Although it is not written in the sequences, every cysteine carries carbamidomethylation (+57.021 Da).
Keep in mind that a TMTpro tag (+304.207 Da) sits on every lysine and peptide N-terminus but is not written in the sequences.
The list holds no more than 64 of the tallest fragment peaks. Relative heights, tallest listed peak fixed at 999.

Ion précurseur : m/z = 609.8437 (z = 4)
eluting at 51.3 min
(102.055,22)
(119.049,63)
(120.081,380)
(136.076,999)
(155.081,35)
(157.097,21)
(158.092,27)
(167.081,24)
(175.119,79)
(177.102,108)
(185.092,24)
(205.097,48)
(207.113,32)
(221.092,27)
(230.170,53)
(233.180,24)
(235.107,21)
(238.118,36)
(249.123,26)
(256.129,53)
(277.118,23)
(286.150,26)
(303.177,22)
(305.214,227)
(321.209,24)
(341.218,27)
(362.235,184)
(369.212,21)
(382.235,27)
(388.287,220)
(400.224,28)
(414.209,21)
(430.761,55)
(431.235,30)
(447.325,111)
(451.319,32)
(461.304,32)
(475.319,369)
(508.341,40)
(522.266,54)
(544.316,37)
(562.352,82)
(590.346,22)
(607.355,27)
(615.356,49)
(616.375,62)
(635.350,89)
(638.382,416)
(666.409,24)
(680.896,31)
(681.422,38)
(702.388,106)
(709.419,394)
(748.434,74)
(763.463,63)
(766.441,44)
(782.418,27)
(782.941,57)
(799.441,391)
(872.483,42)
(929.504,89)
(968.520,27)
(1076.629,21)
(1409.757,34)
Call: GIYAYGFEKPSAIQQR, very strong
Error: -0.1 ppm
Share of listed intensity explained: 82%
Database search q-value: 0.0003
Labelled peaks:
(102.055,22) imm. E
(119.049,63) unknown
(120.081,380) imm. F
(136.076,999) imm. Y
(155.081,35) unknown
(157.097,21) internal PS-CO
(158.092,27) y1-NH3
(167.081,24) internal PS-H2O
(175.119,79) y1
(177.102,108) internal GF-CO
(185.092,24) internal PS
(205.097,48) internal GF
(207.113,32) internal YA-CO
(221.092,27) internal YG
(230.170,53) unknown
(233.180,24) unknown
(235.107,21) internal YA
(238.118,36) internal PSA-H2O
(249.123,26) internal FE-CO
(256.129,53) internal PSA
(277.118,23) internal FE
(286.150,26) y2-NH3
(303.177,22) y2
(305.214,227) intact tag
(321.209,24) unknown
(341.218,27) unknown
(362.235,184) b1
(369.212,21) internal PSAI
(382.235,27) unknown
(388.287,220) unknown
(400.224,28) y7^2+
(414.209,21) y3-NH3
(430.761,55) unknown
(431.235,30) y3
(447.325,111) a2
(451.319,32) unknown
(461.304,32) unknown
(475.319,369) b2
(508.341,40) unknown
(522.266,54) unknown
(544.316,37) y4
(562.352,82) internal EK
(590.346,22) unknown
(607.355,27) unknown
(615.356,49) y5
(616.375,62) y8^2+
(635.350,89) unknown
(638.382,416) b3
(666.409,24) unknown
(680.896,31) y9^2+
(681.422,38) a4
(702.388,106) y6
(709.419,394) b4
(748.434,74) unknown
(763.463,63) unknown
(766.441,44) internal GFEK
(782.418,27) y7-NH3
(782.941,57) y11^2+
(799.441,391) y7
(872.483,42) b5
(929.504,89) b6
(968.520,27) unknown
(1076.629,21) unknown
(1409.757,34) unknown

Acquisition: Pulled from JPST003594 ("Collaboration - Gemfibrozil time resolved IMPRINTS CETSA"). Sample from Homo sapiens. Recorded for this sample: strain: PC3; fraction: 18. The digestion used trypsin. Measured on Q Exactive (HCD).